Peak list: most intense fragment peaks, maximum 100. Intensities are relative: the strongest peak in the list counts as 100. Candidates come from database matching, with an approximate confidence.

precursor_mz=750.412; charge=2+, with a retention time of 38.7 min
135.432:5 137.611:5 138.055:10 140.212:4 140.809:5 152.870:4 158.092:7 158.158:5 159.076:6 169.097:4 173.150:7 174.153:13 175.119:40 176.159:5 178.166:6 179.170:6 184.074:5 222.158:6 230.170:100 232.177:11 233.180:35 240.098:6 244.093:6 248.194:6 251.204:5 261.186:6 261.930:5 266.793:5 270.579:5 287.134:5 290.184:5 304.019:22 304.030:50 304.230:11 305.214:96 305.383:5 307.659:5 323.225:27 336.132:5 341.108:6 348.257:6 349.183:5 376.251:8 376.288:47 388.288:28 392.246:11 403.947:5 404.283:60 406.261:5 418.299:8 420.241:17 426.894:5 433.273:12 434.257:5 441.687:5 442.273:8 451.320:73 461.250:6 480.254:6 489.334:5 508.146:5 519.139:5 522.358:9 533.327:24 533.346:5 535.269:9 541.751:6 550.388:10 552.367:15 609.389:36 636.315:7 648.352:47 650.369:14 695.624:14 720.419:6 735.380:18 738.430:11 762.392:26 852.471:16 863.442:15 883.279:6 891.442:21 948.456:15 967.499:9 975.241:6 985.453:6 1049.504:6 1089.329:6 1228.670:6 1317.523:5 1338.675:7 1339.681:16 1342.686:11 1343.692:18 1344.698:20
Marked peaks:
305.214  tag ion
451.320  y(1)
404.283  b(1)
376.288  a(1)
648.352  b(3)
609.389  y(3)
762.392  b(4)
533.327  b(2)
891.442  b(5)
852.471  y(5)
948.456  b(6)
552.367  y(2)
863.442  a(5)
738.430  y(4)
967.499  y(6)
1049.504  b(7)
720.419  y(4)-H2O
Proposed peptides: {"[TMTpro]-VEDNEGTK[TMTpro]": 0.99}
Cleavages seen: 7 of 7; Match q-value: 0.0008; From protein: N-acetylglutamate synthase (Nags, D4A904); Position in protein: 113-120; Taxon: Rattus norvegicus; Peptide ends: one end was not made by the enzyme; Residues the ladder does not order: none

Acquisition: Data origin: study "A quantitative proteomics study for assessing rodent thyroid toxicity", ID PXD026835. The material is from Rattus norvegicus. Sample conditions: strain: Wistar (RjHan:WI), male; material: liver; fraction: 2. Digestion was done with trypsin. Fragmentation was carried out by HCD, with Q Exactive HF as the instrument.